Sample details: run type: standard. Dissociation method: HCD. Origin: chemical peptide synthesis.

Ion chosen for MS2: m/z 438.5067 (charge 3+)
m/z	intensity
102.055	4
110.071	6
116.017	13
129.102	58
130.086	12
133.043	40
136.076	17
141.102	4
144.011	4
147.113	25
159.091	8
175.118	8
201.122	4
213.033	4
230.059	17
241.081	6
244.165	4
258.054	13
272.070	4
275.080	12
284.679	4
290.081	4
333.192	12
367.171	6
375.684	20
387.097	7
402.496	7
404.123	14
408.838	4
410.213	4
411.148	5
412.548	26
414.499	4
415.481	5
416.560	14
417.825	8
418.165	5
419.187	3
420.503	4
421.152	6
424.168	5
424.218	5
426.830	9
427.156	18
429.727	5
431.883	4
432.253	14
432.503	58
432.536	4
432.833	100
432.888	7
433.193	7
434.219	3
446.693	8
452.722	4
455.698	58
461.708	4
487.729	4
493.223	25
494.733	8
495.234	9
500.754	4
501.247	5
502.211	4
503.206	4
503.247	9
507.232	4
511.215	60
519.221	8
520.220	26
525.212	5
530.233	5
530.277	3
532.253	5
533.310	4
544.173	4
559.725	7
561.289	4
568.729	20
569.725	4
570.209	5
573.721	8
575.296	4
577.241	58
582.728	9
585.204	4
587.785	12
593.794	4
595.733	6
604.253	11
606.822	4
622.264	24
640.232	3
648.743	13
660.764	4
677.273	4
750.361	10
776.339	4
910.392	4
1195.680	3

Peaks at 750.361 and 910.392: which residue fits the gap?
The gap equals 160.031 and corresponds to cysteine (C) with carbamidomethylation, which has a residue mass of 160.031.

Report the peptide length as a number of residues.
9 amino acid residues.

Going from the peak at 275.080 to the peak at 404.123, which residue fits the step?
With a residue mass of 129.043, glutamate (E) matches the gap of 129.043.

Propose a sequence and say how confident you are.
C[+57.0215]NEC[+57.0215]KEC[+57.0215]WK
Probability correct: 99%

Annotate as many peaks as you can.
102.06: immonium E | 129.10: y1-H2O | 130.09: y1-NH3 | 133.04: a1 | 147.11: y1 | 159.09: immonium W | 258.05: b2-NH3 | 272.07: int EC[+57.0215]-H2O | 275.08: b2 | 290.08: int EC[+57.0215] | 333.19: y2 | 367.17: y5-NH3++ | 375.68: y5++ | 387.10: b3-NH3 | 404.12: b3 | 411.15: b6++ | 432.50: p-H2O+++ | 432.83: p-NH3+++ | 446.69: y6-H2O++ | 455.70: y6++ | 493.22: y3 | 511.22: y7-H2O++ | 520.22: y7++ | 568.73: y8-NH3++ | 577.24: y8++ | 604.25: y4-H2O | 622.26: y4 | 750.36: y5 | 910.39: y6

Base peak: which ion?
m/z 432.833 = p-NH3+++; the whole peptide after loss of ammonia.

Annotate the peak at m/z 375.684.
For m/z 375.684, the assignment is y5++: the last 5 residues (KECWK), charge 2+.

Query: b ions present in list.
b2, b3 and b6.

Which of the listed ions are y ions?
y1, y2, y3, y4, y5, y6, y7 and y8.